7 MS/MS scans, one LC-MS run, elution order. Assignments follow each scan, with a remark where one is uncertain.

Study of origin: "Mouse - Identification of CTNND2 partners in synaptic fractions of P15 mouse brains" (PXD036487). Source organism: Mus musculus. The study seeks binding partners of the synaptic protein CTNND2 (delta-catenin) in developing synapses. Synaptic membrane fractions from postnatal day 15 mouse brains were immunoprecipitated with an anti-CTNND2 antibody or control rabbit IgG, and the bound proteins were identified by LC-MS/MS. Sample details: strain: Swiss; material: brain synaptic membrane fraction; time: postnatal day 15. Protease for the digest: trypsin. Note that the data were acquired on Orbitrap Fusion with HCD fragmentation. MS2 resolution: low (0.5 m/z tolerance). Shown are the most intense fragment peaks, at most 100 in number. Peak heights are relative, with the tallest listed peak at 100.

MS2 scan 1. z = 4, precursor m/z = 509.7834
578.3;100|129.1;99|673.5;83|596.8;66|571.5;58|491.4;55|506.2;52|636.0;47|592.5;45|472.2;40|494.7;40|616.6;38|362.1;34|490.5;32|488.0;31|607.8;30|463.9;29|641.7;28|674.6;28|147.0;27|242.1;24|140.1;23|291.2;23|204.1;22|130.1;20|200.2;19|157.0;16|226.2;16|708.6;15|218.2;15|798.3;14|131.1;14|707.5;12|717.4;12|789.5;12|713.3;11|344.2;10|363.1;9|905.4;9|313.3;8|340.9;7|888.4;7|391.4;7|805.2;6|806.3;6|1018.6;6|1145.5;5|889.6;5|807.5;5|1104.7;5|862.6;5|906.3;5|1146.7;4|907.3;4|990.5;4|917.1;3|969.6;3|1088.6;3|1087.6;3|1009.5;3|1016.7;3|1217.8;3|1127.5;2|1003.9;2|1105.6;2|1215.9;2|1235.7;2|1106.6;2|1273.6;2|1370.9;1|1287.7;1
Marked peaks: y1-H2O = 129.1, y1 = 147.0, b3++ = 157.0, y2 = 204.1, b2 = 242.1, y3 = 291.2, b3 = 313.3, y4-H2O = 344.2, y4 = 362.1, y4 isotope = 363.1, y5 = 491.4, b9++ = 494.7, y6 = 578.3, b11-H2O++ or b11-NH3++ = 607.8, b11++ = 616.6, y18+++ = 641.7, b12++ = 673.5, y15-H2O++ = 789.5, y15++ = 798.3, y8 = 805.2, y16++ = 862.6, b17++ = 917.1, y11-H2O = 1127.5, y11 = 1145.5, y11 isotope = 1146.7, y12 = 1273.6
Candidate: IQAKPKPKPN[Deamidated]QNLSEASGK (weak, 40%) or IQAKPKPKPNQ[Deamidated]NLSEASGK (very weak, 30%) or IQAKPKPKPNQN[Deamidated]LSEASGK (very weak, 25%)
The peaks do not settle the modification site.
Source protein: Synaptopodin (Synpo, Q8CC35)

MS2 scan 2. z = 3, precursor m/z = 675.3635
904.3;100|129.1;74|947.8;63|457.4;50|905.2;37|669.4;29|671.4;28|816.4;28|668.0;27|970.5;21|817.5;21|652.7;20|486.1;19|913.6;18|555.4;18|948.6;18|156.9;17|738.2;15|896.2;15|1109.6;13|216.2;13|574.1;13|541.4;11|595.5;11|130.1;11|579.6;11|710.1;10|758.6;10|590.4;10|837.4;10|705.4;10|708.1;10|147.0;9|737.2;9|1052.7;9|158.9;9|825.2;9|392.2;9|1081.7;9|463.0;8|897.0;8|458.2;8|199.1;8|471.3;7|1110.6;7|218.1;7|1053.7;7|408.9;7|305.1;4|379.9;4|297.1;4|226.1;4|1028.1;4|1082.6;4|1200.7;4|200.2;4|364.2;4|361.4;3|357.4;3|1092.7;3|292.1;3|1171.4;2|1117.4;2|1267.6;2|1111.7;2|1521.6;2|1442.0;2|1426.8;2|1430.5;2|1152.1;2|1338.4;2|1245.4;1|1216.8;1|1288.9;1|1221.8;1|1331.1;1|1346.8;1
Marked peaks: y1-H2O = 129.1, y1 = 147.0, b2-NH3 = 199.1, b2 = 216.2, y2 = 218.1, y3 = 305.1, y4 = 392.2, y8++ = 408.9, y9++ = 457.4, b9++ = 463.0, y10++ = 486.1, b11++ = 555.4, b13++ = 652.7, b6 = 669.4, y8 = 816.4, y18++ = 904.3, y9 = 913.6, y19++ = 947.8, y10 = 970.5, b10 = 1052.7, b10 isotope = 1053.7, b11-NH3 = 1092.7, b11 = 1109.6, b11 isotope = 1110.6
Candidate: KSPSRLSPAQGPPQAQSSAK isolated at M+2 (very strong, 99%)
Calculated monoisotopic mass: 2021.0654 Da; Source protein: WD repeat-containing protein 91 (Wdr91, Q7TMQ7)

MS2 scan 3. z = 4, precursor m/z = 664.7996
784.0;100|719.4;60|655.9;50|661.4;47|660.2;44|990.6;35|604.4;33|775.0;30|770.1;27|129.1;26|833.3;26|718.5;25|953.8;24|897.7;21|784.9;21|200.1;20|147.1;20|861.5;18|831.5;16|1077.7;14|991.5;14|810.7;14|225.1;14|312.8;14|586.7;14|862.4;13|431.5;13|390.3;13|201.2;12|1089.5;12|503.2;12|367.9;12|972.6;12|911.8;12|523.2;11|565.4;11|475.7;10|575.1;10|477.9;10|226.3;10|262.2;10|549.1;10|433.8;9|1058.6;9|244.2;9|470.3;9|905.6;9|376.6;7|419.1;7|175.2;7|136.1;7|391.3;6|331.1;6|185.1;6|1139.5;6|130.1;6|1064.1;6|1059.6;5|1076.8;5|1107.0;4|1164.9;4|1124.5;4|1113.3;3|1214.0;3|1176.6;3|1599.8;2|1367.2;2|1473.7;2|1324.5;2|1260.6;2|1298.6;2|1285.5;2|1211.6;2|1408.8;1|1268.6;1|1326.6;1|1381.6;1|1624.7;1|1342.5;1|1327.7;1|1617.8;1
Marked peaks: y1-H2O = 129.1, y1 = 147.1, b2 = 225.1, y2-H2O = 244.2, y2 = 262.2, y3 = 390.3, y7++ or b12-H2O+++ = 431.5, y4 = 503.2, b5-H2O or b14+++ = 523.2, y5 = 604.4, p-H2O++++ = 660.2, b19+++ = 718.5, b13++ = 719.4, b14-H2O++ = 775.0, b14++ = 784.0, b15++ = 833.3, y7 = 861.5, b16++ = 897.7, y8 = 990.6, y8 isotope = 991.5, b19++ = 1076.8, y9 = 1089.5, b20-H2O++ = 1124.5, b11-H2O = 1176.6
Candidate: HSSTQTQDGHDDQEVEEQTLKDK isolated at M+1 (very strong, 99%)
Calculated monoisotopic mass: 2654.1692 Da; Source protein: A-kinase anchor protein 9 (Akap9, Q70FJ1)

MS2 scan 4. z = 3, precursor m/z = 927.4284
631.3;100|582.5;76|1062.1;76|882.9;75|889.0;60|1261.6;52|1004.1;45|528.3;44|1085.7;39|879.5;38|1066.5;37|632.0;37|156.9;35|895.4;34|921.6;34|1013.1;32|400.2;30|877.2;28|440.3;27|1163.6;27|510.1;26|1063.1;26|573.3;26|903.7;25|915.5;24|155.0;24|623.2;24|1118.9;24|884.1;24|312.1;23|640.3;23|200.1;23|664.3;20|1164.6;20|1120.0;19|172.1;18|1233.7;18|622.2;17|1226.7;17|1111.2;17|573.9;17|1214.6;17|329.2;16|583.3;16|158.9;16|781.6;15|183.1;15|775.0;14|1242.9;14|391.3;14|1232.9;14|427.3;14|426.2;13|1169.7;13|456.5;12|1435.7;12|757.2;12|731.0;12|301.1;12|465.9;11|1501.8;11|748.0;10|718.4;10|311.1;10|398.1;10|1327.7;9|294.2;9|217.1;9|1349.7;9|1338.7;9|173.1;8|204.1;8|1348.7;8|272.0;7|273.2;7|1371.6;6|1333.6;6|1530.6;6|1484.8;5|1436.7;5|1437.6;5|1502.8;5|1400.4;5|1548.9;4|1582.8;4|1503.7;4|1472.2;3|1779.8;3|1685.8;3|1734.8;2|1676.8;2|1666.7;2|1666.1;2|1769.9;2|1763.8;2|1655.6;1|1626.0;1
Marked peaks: a2 = 172.1, b2-NH3 = 183.1, b2 = 200.1, a3 = 301.1, b3-H2O = 311.1, b3-NH3 = 312.1, b3 = 329.2, y7-H3PO4++ = 391.3, y3 = 400.2, b4-H2O = 426.2, y7++ = 440.3, b9++ = 465.9, b5-NH3 = 528.3, y11-H3PO4++ = 582.5, y11++ = 631.3, b6-H2O = 640.3, b13-H2O++ = 664.3, y13++ = 718.4, y14++ = 775.0, y17-H3PO4++ = 877.2, y7 = 879.5, p-H2O+++ = 921.6, y20-H3PO4++ = 1013.1, y20++ = 1062.1, y10-H3PO4 = 1066.5, y21++ = 1118.9, y11-H3PO4 = 1163.6, b12-H2O = 1214.6, y23++ = 1226.7, y11 = 1261.6, b13-H2O = 1327.7, y12 = 1348.7, y13 = 1435.7, y13 isotope = 1436.7, b15-H2O = 1501.8, b15-H2O isotope = 1502.8, y14 = 1548.9, y16-H3PO4 = 1666.1, y15 = 1676.8, y16 = 1763.8
Candidate: QAEDTISNASSQLSSPPTSPQSS[Phospho]PRK (moderate, 80%) or QAEDTISNASSQLSSPPTSPQS[Phospho]SPRK (very weak, 15%)
The peaks do not settle the modification site.
Source protein: Rap guanine nucleotide exchange factor 2 (Rapgef2, Q8CHG7)

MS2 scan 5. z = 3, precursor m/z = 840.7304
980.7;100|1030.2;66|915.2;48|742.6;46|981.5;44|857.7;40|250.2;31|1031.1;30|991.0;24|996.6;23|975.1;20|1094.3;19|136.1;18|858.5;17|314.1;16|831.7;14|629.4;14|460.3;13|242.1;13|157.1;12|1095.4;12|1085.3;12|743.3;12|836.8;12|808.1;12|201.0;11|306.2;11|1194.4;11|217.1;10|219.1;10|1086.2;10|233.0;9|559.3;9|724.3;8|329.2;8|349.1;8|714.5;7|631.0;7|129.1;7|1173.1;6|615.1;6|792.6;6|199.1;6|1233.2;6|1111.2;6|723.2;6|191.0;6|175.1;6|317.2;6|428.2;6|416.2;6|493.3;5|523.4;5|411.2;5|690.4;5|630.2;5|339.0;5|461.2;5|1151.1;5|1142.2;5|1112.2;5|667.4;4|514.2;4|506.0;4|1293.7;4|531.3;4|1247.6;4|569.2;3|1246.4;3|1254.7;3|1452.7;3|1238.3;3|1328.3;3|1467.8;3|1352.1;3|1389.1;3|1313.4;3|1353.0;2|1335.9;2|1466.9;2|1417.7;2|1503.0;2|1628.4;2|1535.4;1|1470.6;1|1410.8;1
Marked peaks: y1-H2O = 157.1, y1 = 175.1, a2 = 191.0, b2-H2O = 201.0, b2 = 219.1, y2 = 306.2, b3-H2O = 314.1, b4 = 460.3, b4 isotope = 461.2, y8++ = 493.3, b5 = 559.3, y11++ = 629.4, b6 = 690.4, b13++ or y19-NH3+++ = 724.3, y13++ = 742.6, y15++ = 857.7, y16++ = 915.2, y17++ = 980.7, y18++ = 1030.2, y19-H2O++ or y19-NH3++ = 1085.3, y19++ = 1094.3, y21++ = 1194.4
Candidate: MSLQVMDTEPEGQSPPRSIEMR isolated at M+2 (very strong, 98%)
Calculated monoisotopic mass: 2517.1662 Da; Source protein: Phospholipid phosphatase-related protein type 4 (Plppr4, Q7TME0)

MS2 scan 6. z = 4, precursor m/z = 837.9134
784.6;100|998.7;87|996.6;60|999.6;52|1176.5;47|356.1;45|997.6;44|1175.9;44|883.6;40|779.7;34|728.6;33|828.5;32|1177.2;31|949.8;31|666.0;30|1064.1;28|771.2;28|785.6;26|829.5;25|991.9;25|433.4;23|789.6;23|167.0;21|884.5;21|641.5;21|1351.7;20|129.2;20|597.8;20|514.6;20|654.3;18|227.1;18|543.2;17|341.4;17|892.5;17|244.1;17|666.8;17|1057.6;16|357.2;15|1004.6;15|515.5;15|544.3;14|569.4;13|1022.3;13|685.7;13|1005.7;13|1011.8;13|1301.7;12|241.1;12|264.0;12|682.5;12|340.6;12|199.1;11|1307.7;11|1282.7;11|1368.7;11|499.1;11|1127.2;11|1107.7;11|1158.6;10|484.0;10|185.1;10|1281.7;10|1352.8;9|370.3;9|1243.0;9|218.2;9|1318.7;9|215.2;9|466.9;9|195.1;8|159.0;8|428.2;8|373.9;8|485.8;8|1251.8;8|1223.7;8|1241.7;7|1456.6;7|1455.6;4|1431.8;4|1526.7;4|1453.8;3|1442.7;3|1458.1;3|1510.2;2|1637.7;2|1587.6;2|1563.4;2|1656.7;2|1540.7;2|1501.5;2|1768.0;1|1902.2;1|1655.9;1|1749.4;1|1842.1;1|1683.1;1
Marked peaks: b2-NH3 = 241.1, y2-H2O = 244.1, y6++ = 340.6, b7++ = 370.3, a4 = 428.2, b10++ = 499.1, y5 = 543.2, b5 = 569.4, y11++ = 641.5, y18+++ = 666.0, b6 = 682.5, y13++ = 728.6, y21+++ = 784.6, y15++ = 828.5, b9 = 883.6, b9 isotope = 884.5, y16++ = 892.5, y17++ = 949.8, b10 = 996.6, b10 isotope = 997.6, y18++ = 998.7, y21++ = 1176.5, y22-H2O++ = 1223.7, y11 = 1281.7, b13 = 1351.7, b13 isotope = 1352.8, y12 = 1368.7, b14-NH3 = 1431.8, y13 = 1455.6, y15-H2O = 1637.7, y15 = 1655.9
Candidate: TRPTILGSGLPEEPDQSLSSPEEVFHSGHSR isolated at M+2 (very strong, 99%)
Calculated monoisotopic mass: 3345.6226 Da; Source protein: Early estrogen-induced gene 1 protein (Eeig1, Q78T81)

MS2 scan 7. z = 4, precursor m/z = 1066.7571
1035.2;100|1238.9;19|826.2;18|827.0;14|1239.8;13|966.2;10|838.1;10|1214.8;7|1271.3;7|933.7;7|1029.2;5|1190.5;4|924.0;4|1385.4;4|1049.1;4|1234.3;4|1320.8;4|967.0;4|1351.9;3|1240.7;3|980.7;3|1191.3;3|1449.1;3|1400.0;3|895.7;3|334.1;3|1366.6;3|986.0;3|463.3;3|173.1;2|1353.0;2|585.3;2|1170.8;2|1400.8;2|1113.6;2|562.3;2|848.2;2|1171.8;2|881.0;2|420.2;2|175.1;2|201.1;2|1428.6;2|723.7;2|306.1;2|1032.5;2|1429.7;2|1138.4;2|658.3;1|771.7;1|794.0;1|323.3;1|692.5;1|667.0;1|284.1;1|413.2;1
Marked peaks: a2 = 173.1, b5 = 562.3, y22+++ = 826.2, y26+++ = 966.2, y22++ = 1238.9, y36+++ = 1320.8, b13 = 1366.6, y25++ = 1400.0
Candidate: SLTEMSSDFGHSSPPPQPPSMNSLSSENRFHSLPFSLTK isolated at M+3 (strong, 85%)
Calculated monoisotopic mass: 4259.9892 Da; Source protein: Ubiquitin carboxyl-terminal hydrolase CYLD (Cyld, Q80TQ2)